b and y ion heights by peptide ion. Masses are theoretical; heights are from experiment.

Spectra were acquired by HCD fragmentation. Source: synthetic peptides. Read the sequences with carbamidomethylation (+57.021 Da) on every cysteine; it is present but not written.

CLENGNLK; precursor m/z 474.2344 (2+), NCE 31
147.113/260 "y1"
216.134/11 "y4(2+)"
260.197/107 "y2"
273.156/11 "y5(2+)"
274.122/292 "b2"
374.240/58 "y3"
394.219/33 "y7(2+)"
403.165/116 "b3"
431.261/149 "y4"
517.208/6 "b4"
545.304/369 "y5"
574.229/20 "b5"
674.347/999 "y6"
688.272/10 "b6"
787.431/230 "y7"
801.356/6 "b7"

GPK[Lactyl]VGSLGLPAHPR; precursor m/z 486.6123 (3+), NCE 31
155.081/39 "b2"
175.119/82 "y1"
205.119/39 "y3(2+)"
240.638/4 "y4(2+)"
272.172/215 "y2"
289.164/647 "y5(2+)"
345.706/14 "y6(2+)"
355.198/241 "b3"
356.205/58 "b7(2+)"
384.716/23 "b8(2+)"
409.231/125 "y3"
441.258/7 "b9(2+)"
454.266/50 "b4"
474.275/6 "y9(2+)"
480.268/104 "y4"
502.785/21 "y10(2+)"
511.287/36 "b5"
525.303/19 "b11(2+)"
552.320/27 "y11(2+)"
577.320/999 "y5"
598.320/75 "b6"
652.378/7 "y12(2+)"
690.405/12 "y6"
711.404/2 "b7"
747.426/66 "y7"
768.425/76 "b8"
881.509/14 "b9"
1004.564/13 "y10"
1049.599/3 "b11"

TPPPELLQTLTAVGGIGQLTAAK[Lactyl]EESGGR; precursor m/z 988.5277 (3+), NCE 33
175.119/119 "y1"
199.108/72 "b2"
232.140/33 "y2"
289.162/85 "y3"
296.160/38 "b3"
376.194/180 "y4"
393.213/21 "b4"
417.701/19 "y7(2+)"
505.237/163 "y5"
522.256/16 "b5"
634.279/253 "y6"
635.340/48 "b6"
748.424/60 "b7"
834.395/330 "y7"
876.483/187 "b8"
905.432/485 "y8"
976.469/517 "y9"
977.530/62 "b9"
1077.517/999 "y10"
1090.614/148 "b10"
1190.601/399 "y11"
1262.699/168 "b12"
1318.660/150 "y12"
1361.767/158 "b13"
1375.681/569 "y13"
1418.789/47 "b14"
1475.810/138 "b15"
1545.787/77 "y15"
1588.895/41 "b16"
1602.808/194 "y16"
1701.877/27 "y17"

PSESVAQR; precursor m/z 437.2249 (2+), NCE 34
175.119/999 "y1"
185.092/481 "b2"
303.178/59 "y2"
314.135/417 "b3"
374.215/37 "y3"
473.283/185 "y4"

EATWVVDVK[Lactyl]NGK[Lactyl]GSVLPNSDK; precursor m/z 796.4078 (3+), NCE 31
147.113/123 "y1"
201.087/93 "b2"
262.140/74 "y2"
280.637/47 "y5(2+)"
302.135/119 "b3"
337.179/30 "y6(2+)"
349.172/137 "y3"
430.230/13 "y8(2+)"
463.215/55 "y4"
488.214/97 "b4"
558.798/33 "y10(2+)"
560.267/999 "y5"
587.282/203 "b5"
644.331/31 "y12(2+)"
673.352/440 "y6"
686.351/57 "b6"
744.389/85 "y13(2+)"
772.420/95 "y7"
793.923/5 "y14(2+)"
801.378/53 "b7"
857.936/4 "b15(2+)"
859.452/117 "y8"
900.971/12 "y16(2+)"
916.473/410 "y9"
1020.026/7 "b18(2+)"
1043.544/11 "y18(2+)"
1063.542/9 "b19(2+)"
1116.589/32 "y10"
1173.611/101 "y11"
1271.627/19 "b11"
1287.654/108 "y12"
1471.743/7 "b12"
1487.770/3 "y13"

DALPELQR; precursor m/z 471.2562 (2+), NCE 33
175.119/259 "y1"
187.071/224 "b2"
300.155/18 "b3"
303.178/27 "y2"
321.682/306 "y5(2+)"
378.224/10 "y6(2+)"
416.262/173 "y3"
545.304/153 "y4"
642.357/999 "y5"
755.441/54 "y6"

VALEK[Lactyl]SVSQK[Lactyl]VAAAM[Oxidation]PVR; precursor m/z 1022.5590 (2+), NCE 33
171.113/334 "b2"
175.119/314 "y1"
284.197/308 "b3"
371.240/638 "y3"
413.239/171 "b4"
518.276/314 "y4"
589.313/332 "y5"
613.356/178 "b5"
660.350/420 "y6"
700.388/160 "b6"
731.387/666 "y7"
830.455/452 "y8"
880.964/45 "y15(2+)"
1030.571/403 "y9"
1158.630/278 "y10"
1214.663/162 "b10"
1245.662/999 "y11"
1344.730/332 "y12"
1431.762/617 "y13"
1631.879/148 "y14"

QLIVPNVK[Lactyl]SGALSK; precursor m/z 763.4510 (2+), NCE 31
147.113/394 "y1"
234.145/71 "y2"
242.150/539 "b2"
347.229/54 "y3"
355.234/616 "b3"
418.266/35 "y4"
431.256/13 "y8(2+)"
454.302/114 "b4"
475.287/43 "y5"
488.277/8 "y9(2+)"
536.803/259 "y10(2+)"
562.320/153 "y6"
586.338/3 "y11(2+)"
665.398/13 "b6"
762.436/202 "y7"
764.466/16 "b7"
861.504/89 "y8"
964.583/6 "b8"
975.547/50 "y9"
1051.615/3 "b9"
1072.600/999 "y10"
1171.668/221 "y11"
1284.752/160 "y12"

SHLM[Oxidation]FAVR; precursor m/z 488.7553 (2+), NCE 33
175.119/185 "y1"
225.098/999 "b2"
274.187/23 "y2"
320.168/48 "y5(2+)"
338.182/225 "b3"
345.224/44 "y3"
445.239/186 "y7(2+)"
485.218/24 "b4"
492.293/149 "y4"
632.286/19 "b5"
639.328/194 "y5"
703.323/19 "b6"
752.412/322 "y6"
802.392/5 "b7"